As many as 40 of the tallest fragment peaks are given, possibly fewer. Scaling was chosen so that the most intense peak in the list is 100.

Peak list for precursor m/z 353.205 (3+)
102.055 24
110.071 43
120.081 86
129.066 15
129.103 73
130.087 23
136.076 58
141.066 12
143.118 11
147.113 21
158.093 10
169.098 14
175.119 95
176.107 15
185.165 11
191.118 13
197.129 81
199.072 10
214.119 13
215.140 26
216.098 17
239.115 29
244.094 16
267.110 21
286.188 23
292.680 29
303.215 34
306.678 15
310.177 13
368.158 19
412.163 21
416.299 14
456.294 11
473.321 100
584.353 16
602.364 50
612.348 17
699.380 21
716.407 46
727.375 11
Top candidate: ELVNEGLKR
P(correct): 0.99
Not ruled out: none found
PTMs: none | Formula: C45H80N14O15 | Theoretical neutral mass: 1056.5928 Da | Share of listed intensity explained: 46% | Cleavages seen: 6 of 8 | Protein match: Urocanate hydratase (hutU, D5RDU2) | Protein positions: 380-388 | Protein's organism: Fusobacterium nucleatum | Observed mass: 1056.593 Da | Stretches of unproven order: E1-V3
Identified fragments: 175.119: y1, 303.215: y2, 416.299: y3, 473.321: y4, 602.364: y5, 716.407: y6, 158.093: y1-17, 286.188: y2-17, 456.294: y4-17, 584.353: y5-18, 292.680: y5-18^2+, 699.380: y6-17, 102.055: a1, 215.140: a2, 214.119: internal-VN, 216.098: internal-NE-28, 244.094: internal-NE

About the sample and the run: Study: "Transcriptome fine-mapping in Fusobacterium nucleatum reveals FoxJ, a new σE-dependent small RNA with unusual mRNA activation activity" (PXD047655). The sample under study is from Fusobacterium nucleatum subsp. nucleatum ATCC 23726. Recorded for this sample: strain: ATCC 23726; material: cells; genome: NZ_CP028109.1. Enzymatic digestion was performed using trypsin. The peptide ions were fragmented by HCD; the mass spectrometer was Orbitrap Fusion.